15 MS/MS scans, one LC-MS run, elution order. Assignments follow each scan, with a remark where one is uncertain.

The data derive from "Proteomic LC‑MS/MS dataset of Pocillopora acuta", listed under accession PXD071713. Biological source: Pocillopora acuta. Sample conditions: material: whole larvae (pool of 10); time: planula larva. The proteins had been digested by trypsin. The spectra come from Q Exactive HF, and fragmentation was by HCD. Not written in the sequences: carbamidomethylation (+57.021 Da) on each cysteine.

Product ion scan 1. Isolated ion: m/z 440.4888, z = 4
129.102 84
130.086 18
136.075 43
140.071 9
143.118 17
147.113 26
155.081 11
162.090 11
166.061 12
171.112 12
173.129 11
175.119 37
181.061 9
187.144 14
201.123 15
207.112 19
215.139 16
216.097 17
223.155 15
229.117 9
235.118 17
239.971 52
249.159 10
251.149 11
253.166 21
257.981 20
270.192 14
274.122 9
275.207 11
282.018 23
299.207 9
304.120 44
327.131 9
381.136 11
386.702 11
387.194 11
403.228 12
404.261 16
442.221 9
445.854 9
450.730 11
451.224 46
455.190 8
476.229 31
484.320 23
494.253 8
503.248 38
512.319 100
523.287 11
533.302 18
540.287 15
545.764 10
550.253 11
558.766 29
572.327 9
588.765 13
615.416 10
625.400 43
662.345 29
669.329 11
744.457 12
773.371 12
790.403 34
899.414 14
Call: IRLELESQQEETKR, probability 99%
Elemental formula: C73H127N23O27
Precursor neutral mass: 1757.926 Da
Identified fragments:
mz,ion
175.119,y1
253.166,b2-NH3
270.192,b2
386.702,y6-H2O^2
387.194,y6-NH3^2
404.261,y3
450.730,y7-H2O^2
451.224,y7-NH3^2
484.320,a4
503.248,y8^2
512.319,b4
533.302,y4
540.287,b9-H2O^2
558.766,y9-H2O^2
625.400,b5
662.345,y5
669.329,b11-H2O^2
773.371,y6-NH3
790.403,y6

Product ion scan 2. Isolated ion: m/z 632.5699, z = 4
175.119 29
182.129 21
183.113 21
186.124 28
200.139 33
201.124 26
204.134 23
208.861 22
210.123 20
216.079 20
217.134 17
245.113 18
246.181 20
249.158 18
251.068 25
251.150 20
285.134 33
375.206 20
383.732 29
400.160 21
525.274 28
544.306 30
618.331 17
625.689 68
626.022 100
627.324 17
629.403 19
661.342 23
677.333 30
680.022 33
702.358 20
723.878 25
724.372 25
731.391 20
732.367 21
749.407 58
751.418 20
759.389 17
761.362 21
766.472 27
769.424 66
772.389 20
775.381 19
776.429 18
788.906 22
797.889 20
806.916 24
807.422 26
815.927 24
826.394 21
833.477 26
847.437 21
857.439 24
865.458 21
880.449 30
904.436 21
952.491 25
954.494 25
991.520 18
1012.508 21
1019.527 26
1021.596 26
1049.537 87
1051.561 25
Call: VVCMGPGLHDGVAGKPSNFTINTR, probability 90%
Elemental formula: C108H175N33O33S2
Precursor neutral mass: 2526.250 Da
Identified fragments:
mz,ion
175.119,y1
525.274,y9^2
680.022,y20^3
731.391,y14^2
751.418,y6
788.906,y15^2
847.437,y7-H2O
857.439,y16^2
865.458,y7
952.491,y8
1019.527,y20^2
1049.537,y9

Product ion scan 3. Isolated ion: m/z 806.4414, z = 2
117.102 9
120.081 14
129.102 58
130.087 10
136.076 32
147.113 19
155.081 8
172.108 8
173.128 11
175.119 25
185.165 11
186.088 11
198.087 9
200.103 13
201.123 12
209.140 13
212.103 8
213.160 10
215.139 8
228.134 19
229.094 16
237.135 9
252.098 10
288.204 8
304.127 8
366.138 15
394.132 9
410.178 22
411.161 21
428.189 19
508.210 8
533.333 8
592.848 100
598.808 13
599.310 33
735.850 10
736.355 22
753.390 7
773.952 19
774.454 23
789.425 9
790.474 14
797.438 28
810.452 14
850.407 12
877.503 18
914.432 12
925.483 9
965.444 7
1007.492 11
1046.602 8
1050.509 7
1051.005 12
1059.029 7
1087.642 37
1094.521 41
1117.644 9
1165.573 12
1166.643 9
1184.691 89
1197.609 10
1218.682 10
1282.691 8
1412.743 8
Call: QAGGNPPLSGTVTATIK, probability 90%
Elemental formula: C69H118N20O24
Precursor neutral mass: 1610.868 Da
Identified fragments:
mz,ion
129.102,y1-H2O
130.087,y1-NH3
147.113,y1
172.108,a2
186.088,AGG internal
200.103,b2
229.094,GGN internal
410.178,b5-H2O
411.161,b5-NH3
428.189,b5
508.210,b6-NH3
533.333,y5
592.848,y12^2
790.474,y8
797.438,parent-H2O^2
877.503,y9
1087.642,y11
1184.691,y12

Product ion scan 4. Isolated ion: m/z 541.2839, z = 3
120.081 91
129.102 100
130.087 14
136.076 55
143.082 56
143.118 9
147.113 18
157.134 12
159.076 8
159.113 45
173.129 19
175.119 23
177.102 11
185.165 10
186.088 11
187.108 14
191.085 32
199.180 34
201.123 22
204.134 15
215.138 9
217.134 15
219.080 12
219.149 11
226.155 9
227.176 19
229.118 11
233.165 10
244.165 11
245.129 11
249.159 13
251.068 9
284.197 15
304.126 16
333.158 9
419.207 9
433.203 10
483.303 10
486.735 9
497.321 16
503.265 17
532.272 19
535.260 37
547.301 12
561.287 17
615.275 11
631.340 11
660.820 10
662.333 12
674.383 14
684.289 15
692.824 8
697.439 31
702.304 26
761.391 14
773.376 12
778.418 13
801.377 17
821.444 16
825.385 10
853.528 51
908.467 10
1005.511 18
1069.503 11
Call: SVLDSKDVFVVDNGK, probability 99%
Elemental formula: C71H116N18O25
Precursor neutral mass: 1620.830 Da
Identified fragments:
mz,ion
120.081,imm F
129.102,y1-H2O
130.087,y1-NH3
147.113,y1
159.113,a2
187.108,b2
204.134,y2
433.203,y4
532.272,y5
631.340,y6

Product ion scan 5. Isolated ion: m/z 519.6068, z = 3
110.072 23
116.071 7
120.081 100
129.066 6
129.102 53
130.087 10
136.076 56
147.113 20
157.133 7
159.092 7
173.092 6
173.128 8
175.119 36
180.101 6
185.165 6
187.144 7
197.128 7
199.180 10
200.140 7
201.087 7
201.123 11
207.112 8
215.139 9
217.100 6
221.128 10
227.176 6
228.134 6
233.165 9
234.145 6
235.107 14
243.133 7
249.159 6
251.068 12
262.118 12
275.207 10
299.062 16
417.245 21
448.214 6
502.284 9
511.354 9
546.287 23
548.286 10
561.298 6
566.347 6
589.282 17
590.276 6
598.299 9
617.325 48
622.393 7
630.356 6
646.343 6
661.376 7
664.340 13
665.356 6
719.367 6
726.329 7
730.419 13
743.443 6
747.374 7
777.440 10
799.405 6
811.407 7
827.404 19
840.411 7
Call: QHLIDGYLAEIER, probability 99%
Elemental formula: C69H109N19O22
Precursor neutral mass: 1555.799 Da
Identified fragments:
mz,ion
110.072,imm H
136.076,imm Y
175.119,y1
417.245,y3
546.287,y4
617.325,y5
646.343,y11^2
664.340,b6
799.405,a7
827.404,b7

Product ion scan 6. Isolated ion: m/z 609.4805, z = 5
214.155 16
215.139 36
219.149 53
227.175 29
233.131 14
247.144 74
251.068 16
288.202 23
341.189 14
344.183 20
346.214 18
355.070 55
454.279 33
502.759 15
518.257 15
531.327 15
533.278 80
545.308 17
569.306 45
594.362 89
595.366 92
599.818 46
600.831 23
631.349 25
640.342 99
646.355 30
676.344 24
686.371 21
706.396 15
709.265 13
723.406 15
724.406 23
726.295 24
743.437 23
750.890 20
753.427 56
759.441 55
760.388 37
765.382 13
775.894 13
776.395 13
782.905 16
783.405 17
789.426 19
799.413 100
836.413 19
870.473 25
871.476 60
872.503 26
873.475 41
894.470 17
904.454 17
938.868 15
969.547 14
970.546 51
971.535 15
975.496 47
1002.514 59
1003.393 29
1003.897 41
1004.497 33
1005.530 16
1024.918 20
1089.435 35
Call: TANEM(ox)RDDYYFAHTTSEEILADLGHK, probability 90%
Elemental formula: C131H195N35O47S
Precursor neutral mass: 3042.366 Da
Identified fragments:
mz,ion
341.189,y3
454.279,y4
569.306,y5
640.342,y6
753.427,y7
775.894,y14^2
776.395,y14^2 iso1
1024.918,b17^2
1089.435,b18^2
Another precursor seems to contribute: VFVFEPPPGVK (2+), giving b2 247.144, b3 346.214, y6 594.362, y7 723.406, y8 870.473, y9 969.547

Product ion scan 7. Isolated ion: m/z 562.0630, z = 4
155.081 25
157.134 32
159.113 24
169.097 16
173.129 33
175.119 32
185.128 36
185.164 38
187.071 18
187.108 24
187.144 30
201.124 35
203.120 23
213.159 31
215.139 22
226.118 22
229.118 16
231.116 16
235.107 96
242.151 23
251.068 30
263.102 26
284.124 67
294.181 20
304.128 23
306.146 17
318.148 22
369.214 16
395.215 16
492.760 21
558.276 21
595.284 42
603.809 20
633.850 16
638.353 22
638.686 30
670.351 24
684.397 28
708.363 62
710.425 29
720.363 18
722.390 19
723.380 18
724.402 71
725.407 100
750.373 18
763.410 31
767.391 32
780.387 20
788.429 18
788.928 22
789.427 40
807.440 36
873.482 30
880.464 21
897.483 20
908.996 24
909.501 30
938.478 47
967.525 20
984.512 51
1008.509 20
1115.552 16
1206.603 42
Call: IAFPAGILQKPFYDHRFPK, probability 90%
Elemental formula: C110H161N27O24
Precursor neutral mass: 2244.223 Da
Identified fragments:
mz,ion
157.134,a2
185.128,b2
603.809,y9^2
638.686,y16^3
684.397,y5
723.380,y11-NH3^2
788.429,y12^2
788.928,y12^2 iso1
789.427,y12^2 iso2
873.482,y14^2
908.996,y15^2
909.501,y15^2 iso1
1206.603,y9

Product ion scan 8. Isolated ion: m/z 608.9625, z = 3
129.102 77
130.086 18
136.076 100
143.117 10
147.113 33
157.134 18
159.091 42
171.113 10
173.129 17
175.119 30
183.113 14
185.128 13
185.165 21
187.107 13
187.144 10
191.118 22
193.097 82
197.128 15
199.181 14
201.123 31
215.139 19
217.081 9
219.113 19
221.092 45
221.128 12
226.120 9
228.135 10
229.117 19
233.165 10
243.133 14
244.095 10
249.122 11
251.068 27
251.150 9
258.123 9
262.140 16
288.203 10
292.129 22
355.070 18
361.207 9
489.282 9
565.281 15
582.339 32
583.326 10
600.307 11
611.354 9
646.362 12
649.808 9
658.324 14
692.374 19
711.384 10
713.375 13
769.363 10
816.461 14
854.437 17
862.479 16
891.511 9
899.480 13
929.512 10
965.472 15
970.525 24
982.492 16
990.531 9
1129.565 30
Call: GYAFAWFQNEHIVDK, probability 99%
Elemental formula: C87H117N21O23
Precursor neutral mass: 1823.866 Da
Identified fragments:
mz,ion
129.102,y1-H2O
130.086,y1-NH3
136.076,imm Y
147.113,y1
159.091,imm W
193.097,a2
221.092,b2
262.140,y2
292.129,b3
361.207,y3
565.281,y9^2
611.354,y5
649.808,y10-NH3^2
658.324,y10^2
854.437,y7
965.472,y8-NH3
982.492,y8
1129.565,y9

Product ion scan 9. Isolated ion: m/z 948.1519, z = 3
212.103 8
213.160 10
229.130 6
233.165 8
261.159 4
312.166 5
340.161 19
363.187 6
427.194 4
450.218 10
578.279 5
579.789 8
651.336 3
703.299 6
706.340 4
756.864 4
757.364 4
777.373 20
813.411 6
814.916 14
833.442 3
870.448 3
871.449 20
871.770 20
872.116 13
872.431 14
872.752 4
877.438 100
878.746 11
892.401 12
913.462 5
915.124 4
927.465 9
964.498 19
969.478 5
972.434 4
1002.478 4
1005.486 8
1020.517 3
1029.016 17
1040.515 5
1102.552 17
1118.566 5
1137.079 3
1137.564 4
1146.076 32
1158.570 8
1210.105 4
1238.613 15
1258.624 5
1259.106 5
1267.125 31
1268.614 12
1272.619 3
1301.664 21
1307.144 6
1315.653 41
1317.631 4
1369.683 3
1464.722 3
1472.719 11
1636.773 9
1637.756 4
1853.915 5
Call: VLPGGQSFEWLRPQELLDAQQSSEK, probability 99%
Elemental formula: C126H196N34O41
Precursor neutral mass: 2841.434 Da
Identified fragments:
mz,ion
212.103,PGG internal
213.160,b2
340.161,PGGQ internal
363.187,y3
427.194,PGGQS internal
450.218,y4
578.279,y5
706.340,y6
777.373,y7
814.916,y14^2
871.449,y15^2
877.438,y23^3
892.401,y8
915.124,y24^3
964.498,y16^2
1005.486,y9
1020.517,y17-NH3^2
1029.016,y17^2
1102.552,y18^2
1118.566,y10
1137.079,y19-H2O^2
1137.564,y19-NH3^2
1146.076,y19^2
1210.105,y20^2
1238.613,y21^2
1258.624,y22-NH3^2
1267.125,y22^2
1307.144,y23-NH3^2
1315.653,y23^2
1472.719,y13

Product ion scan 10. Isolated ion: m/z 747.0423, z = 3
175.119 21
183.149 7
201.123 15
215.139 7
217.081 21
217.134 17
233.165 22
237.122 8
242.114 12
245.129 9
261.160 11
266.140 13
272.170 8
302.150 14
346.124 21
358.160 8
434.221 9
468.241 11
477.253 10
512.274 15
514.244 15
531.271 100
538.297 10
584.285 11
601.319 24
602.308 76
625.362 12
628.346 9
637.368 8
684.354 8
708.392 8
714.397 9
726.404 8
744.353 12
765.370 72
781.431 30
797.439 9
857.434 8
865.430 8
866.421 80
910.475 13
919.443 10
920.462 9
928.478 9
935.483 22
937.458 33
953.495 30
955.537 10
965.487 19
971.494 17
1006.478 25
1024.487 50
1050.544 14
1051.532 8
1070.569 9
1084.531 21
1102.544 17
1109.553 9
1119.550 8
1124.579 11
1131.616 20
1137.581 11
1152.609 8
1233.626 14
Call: LPDSVLTASSMLSATYAPGMAR, probability 50%; or IPDSVLTASSMLSATYAPGMAR, probability 50%
Leucine and isoleucine cannot be told apart here.
Precursor neutral mass: 2238.105 Da
Identified fragments, assuming the first:
mz,ion
175.119,y1
183.149,a2
201.123,LS internal
215.139,LT internal
266.140,y5^2
434.221,y4
512.274,b5
514.244,y5-NH3
531.271,y5
602.308,y6
625.362,b6
708.392,b7-H2O
726.404,b7
765.370,y7
797.439,b8
866.421,y8
919.443,y9-H2O
937.458,y9
953.495,b10-H2O
1006.478,y10-H2O
1024.487,y10
1084.531,b11-H2O
1102.544,b11
1119.550,y11-H2O
1137.581,y11

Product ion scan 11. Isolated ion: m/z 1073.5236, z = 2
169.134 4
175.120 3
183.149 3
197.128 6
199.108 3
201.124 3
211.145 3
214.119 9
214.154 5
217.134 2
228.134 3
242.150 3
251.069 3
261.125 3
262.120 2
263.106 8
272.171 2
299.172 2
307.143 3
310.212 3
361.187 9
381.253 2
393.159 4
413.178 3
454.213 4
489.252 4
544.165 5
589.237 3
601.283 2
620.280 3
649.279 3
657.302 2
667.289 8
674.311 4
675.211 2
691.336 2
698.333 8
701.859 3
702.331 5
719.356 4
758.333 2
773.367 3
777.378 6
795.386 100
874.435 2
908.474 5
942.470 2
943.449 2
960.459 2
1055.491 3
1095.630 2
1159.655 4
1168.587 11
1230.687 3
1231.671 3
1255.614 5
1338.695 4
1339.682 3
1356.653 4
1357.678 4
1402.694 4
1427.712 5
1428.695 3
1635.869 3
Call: VNFMNLATAP(ox)YIPPFFCK, probability 95%; or VNFM(ox)NLATAPYIPPFFCK, probability 5%
The site of the modification is ambiguous.
Elemental formula: C102H148N22O25S2
Precursor neutral mass: 2145.033 Da
Identified fragments, assuming the first:
mz,ion
183.149,IP-CO internal
211.145,IP internal
214.119,b2
228.134,NL internal
262.120,NF internal
299.172,NLA internal
307.143,y2
361.187,b3
393.159,NFM internal
454.213,y3
489.252,PPFF internal
589.237,b5-NH3
601.283,y4
649.279,PPFFC internal
698.333,y5
702.331,b6-NH3
719.356,b6
773.367,b7-NH3
795.386,y6
908.474,y7
1255.614,y10
1356.653,y11
1427.712,y12

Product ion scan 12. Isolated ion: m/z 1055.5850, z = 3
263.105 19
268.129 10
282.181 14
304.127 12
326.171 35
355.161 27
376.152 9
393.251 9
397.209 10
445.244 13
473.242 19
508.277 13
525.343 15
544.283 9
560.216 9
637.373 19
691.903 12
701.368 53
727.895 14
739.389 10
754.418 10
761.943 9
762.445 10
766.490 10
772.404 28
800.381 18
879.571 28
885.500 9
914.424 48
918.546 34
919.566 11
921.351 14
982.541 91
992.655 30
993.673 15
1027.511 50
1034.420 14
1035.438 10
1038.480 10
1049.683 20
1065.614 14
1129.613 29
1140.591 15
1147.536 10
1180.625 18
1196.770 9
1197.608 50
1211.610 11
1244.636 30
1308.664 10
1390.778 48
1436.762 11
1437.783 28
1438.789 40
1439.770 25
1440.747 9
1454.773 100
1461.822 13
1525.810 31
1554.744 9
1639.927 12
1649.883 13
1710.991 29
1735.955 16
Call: LGVKPLASIIGFADASVAPIDFPIAPAAAM(ox)PK, probability 90%
Elemental formula: C148H238N34O40S
Precursor neutral mass: 3163.733 Da
Identified fragments:
mz,ion
263.105,DF internal
282.181,PLA internal
326.171,PID internal
397.209,APID internal
473.242,PIDF internal
525.343,b11^2
637.373,y7-CH4SO
691.903,b14^2
701.368,y7
727.895,y14^2
761.943,b16-H2O^2
762.445,b16-H2O^2 iso1
766.490,b8
772.404,y8
879.571,b9
885.500,y9
918.546,y10-CH4SO
982.541,y10
992.655,b10
1049.683,b11
1065.614,y11-CH4SO
1129.613,y11
1244.636,y12
1390.778,y14-CH4SO
1436.762,y14-H2O
1439.770,y29-NH3^2
1454.773,y14
1461.822,y15-CH4SO
1525.810,y15
1639.927,b17
1710.991,b18

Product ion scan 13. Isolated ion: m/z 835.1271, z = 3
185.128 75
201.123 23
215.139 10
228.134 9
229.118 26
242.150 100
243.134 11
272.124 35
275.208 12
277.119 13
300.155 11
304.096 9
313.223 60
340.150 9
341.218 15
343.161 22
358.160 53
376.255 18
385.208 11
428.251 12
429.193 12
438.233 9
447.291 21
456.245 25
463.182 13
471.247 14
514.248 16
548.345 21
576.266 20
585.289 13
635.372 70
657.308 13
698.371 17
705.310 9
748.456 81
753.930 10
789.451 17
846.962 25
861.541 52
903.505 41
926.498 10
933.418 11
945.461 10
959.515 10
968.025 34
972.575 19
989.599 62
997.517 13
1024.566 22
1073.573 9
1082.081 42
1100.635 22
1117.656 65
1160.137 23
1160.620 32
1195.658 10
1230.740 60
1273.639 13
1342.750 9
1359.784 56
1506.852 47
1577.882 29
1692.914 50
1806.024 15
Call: LAGVDLEIDAFELQQILSTATKK, probability 99%
Elemental formula: C112H187N27O37
Precursor neutral mass: 2502.359 Da
Identified fragments:
mz,ion
185.128,b2
201.123,LS internal
215.139,LE-CO internal
228.134,AGV internal
229.118,DL internal
242.150,b3
243.134,LE internal
272.124,GVD internal
275.208,y2
277.119,FE internal
300.155,IDA internal
313.223,a4
340.150,DLE-H2O internal
341.218,b4
343.161,AGVD internal
358.160,DLE internal
376.255,y3
385.208,GVDL internal
428.251,a5
438.233,b5-H2O
447.291,y4
456.245,b5
463.182,DAFE internal
471.247,DLEI internal
548.345,y5
635.372,y6
698.371,b7
748.456,y7
753.930,y13^2
789.451,y14^2
846.962,y15^2
861.541,y8
903.505,y16^2
959.515,y17-NH3^2
968.025,y17^2
972.575,y9-NH3
989.599,y9
997.517,b10
1024.566,y18^2
1073.573,y19-NH3^2
1082.081,y19^2
1100.635,y10-NH3
1117.656,y10
1230.740,y11
1273.639,b12
1342.750,y12-NH3
1359.784,y12
1506.852,y13
1577.882,y14
1692.914,y15

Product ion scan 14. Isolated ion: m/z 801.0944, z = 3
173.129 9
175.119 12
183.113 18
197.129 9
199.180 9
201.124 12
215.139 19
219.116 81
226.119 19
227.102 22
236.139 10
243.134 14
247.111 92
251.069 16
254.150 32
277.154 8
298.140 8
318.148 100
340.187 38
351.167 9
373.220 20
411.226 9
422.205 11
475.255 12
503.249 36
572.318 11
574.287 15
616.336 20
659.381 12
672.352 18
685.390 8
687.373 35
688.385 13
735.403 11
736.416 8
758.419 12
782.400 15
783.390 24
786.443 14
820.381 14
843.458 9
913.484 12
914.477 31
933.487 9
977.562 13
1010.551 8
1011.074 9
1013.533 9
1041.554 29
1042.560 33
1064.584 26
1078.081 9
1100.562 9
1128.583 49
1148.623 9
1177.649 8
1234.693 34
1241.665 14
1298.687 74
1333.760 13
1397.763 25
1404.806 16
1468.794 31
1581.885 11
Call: M(ox)VAPELYIAVGISGAIQHLAGM(ox)K, probability 99%
Elemental formula: C107H177N27O31S2
Precursor neutral mass: 2400.261 Da
Identified fragments:
mz,ion
173.129,IS-CO internal
183.113,b2-CH4SO
201.124,IS internal
215.139,EL-CO internal
219.116,a2
227.102,PE internal
243.134,EL internal
247.111,b2
254.150,b3-CH4SO
277.154,LY internal
298.140,APE internal
318.148,b3
340.187,PEL internal
351.167,y3
411.226,APEL internal
422.205,y4
503.249,PELY internal
616.336,PELYI internal
672.352,y6
687.373,PELYIA internal
783.390,y7-NH3
820.381,b7
913.484,y8
933.487,b8
1041.554,y10
1042.560,y20^2
1064.584,y11-CH4SO
1078.081,y21^2
1128.583,y11
1234.693,y13-CH4SO
1241.665,y12
1298.687,y13
1333.760,y14-CH4SO
1397.763,y14
1468.794,y15
1581.885,y16

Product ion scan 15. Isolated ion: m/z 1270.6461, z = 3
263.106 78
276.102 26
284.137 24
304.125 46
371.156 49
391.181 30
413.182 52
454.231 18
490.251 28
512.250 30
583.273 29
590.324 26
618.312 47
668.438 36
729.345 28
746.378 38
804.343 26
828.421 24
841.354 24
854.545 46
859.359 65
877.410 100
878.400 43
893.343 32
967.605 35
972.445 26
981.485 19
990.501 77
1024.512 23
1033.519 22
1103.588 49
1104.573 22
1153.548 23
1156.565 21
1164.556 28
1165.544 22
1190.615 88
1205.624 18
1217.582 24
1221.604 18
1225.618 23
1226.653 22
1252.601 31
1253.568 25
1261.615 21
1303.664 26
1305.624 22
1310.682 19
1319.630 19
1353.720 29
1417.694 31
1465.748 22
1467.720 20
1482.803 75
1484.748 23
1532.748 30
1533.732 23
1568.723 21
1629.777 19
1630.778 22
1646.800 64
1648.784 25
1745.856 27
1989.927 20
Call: KIEALLSVLEEQEPELNEVNDNLSLLMQQVDEK, probability 90%
Elemental formula: C164H273N41O60S
Precursor neutral mass: 3808.916 Da
Identified fragments:
mz,ion
391.181,y3
454.231,PELN internal
490.251,y4
583.273,PELNE internal
618.312,y5
668.438,b6
729.345,y6-NH3
746.378,y6
854.545,b8
877.410,y7
967.605,b9
990.501,y8
1024.512,b18-NH3^2
1103.588,y9
1164.556,y20^2
1190.615,y10
1310.682,b23^2
1482.803,b13
1532.748,y13
1629.777,y14-NH3
1630.778,y14-NH3 iso1
1646.800,y14
1745.856,y15